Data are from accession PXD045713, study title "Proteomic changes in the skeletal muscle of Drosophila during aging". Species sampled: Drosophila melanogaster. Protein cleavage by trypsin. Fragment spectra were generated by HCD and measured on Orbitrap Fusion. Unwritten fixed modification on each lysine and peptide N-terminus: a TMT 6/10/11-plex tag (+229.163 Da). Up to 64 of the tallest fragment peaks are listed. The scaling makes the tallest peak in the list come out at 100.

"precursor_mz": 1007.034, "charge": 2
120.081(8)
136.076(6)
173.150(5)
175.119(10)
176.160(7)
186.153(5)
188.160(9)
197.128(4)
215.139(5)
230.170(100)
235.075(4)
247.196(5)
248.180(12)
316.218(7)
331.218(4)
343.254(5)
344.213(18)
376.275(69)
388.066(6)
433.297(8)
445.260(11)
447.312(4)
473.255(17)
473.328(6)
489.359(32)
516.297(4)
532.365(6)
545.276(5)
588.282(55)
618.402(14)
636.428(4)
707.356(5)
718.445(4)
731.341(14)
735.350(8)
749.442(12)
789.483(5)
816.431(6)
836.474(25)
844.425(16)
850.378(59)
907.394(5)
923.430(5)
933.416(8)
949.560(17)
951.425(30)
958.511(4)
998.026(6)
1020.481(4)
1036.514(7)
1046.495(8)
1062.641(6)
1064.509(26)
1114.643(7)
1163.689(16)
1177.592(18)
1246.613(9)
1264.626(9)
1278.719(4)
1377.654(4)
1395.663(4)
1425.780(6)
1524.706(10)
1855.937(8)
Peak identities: y1 (376.275) | y2 (489.359) | y3 (618.402) | y4 (749.442) | y5 (836.474) | y6 (949.560) | y7 (1062.641) | y8 (1163.689) | y9 (1278.719) | y10 (1425.780) | b1 (344.213) | b2 (473.255) | b3 (588.282) | b4 (735.350) | b5 (850.378) | b6 (951.425) | b7 (1064.509) | b8 (1177.592) | b9 (1264.626) | b10 (1395.663) | b11 (1524.706) | b6-H2O (933.416) | b7-H2O (1046.495) | b9-H2O (1246.613) | b10-H2O (1377.654) | a1 (316.218) | a2 (445.260) | a4 (707.356) | a6 (923.430) | a7 (1036.514) | prec-H2O++ (998.026) | internal TL-H2O (197.128) | internal TL (215.139) | Imm-F (120.081) | tag ion (230.170)
Leading candidate: NEDFDTLLSMEIK
Reliability: 0.99
Theoretical neutral mass: 2012.0542 Da
Bonds covered: 12 of 12
Protein: RE62284p (Ced-12, Q8MS15)
Protein positions: 681-693
Protein's organism: Drosophila melanogaster
Residues the ladder does not order: none